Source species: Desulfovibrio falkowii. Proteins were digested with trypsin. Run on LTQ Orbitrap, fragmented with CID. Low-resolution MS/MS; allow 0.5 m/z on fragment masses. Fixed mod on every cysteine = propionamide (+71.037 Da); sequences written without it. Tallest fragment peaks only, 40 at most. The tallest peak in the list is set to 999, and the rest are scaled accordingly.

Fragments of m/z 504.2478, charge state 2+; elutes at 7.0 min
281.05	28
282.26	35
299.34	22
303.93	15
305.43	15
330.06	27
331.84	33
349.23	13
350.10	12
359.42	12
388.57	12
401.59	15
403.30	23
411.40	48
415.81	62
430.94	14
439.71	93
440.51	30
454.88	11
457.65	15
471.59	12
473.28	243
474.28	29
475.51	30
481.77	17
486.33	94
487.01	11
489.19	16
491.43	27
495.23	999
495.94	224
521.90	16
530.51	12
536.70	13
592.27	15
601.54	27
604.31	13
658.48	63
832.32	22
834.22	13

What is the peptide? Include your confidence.
EGYGKGPSGR
Conf.: high

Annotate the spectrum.
m/z 495.23: prec-H2O(2+)
m/z 473.28: y5
m/z 439.71: y9(2+)
m/z 658.48: y7
m/z 411.40: y8(2+)
m/z 474.28: y5 M+1
m/z 601.54: y6

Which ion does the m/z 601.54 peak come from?
Peak at m/z 601.54, assigned y6: the last 6 residues (KGPSGR), charge 1+.